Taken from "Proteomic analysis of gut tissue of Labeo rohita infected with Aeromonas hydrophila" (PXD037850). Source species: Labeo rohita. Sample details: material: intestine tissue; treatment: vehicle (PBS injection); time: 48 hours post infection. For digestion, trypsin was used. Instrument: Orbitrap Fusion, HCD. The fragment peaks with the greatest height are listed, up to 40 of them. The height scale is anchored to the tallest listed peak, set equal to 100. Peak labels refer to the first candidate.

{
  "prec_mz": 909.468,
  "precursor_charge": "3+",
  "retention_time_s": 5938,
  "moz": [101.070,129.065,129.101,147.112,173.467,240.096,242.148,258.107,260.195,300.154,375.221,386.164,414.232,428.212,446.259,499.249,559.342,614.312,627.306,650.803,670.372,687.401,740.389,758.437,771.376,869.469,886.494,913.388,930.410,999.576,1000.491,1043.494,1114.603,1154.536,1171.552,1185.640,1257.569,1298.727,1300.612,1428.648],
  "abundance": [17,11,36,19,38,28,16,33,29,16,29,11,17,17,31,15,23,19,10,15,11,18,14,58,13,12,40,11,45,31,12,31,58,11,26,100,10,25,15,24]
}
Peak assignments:
147.11  y_1
260.20  y_2
375.22  y_3
446.26  y_4
559.34  y_5
687.40  y_6
758.44  y_7
886.49  y_8
999.58  y_9
1114.60  y_10
1185.64  y_11
1298.73  y_12
414.23  b_3
614.31  b_5
930.41  b_8
1043.49  b_9
1171.55  b_10
650.80  b_11^2
1428.65  b_12
771.38  b_13^2
129.10  y_1-H2O
670.37  y_6-NH3
869.47  y_8-NH3
913.39  b_8-NH3
1154.54  b_10-NH3
240.10  int QE-H2O
242.15  int LQ
258.11  int QE
300.15  int IAD
386.16  int QEQ
428.21  int QIAD
499.25  int LQEQ
101.07  Imm-Q
Interpretation: [Carbamyl]-KLEAESNDLQEQIADLQAQIADLK
Probability: 35%
Runners-up: none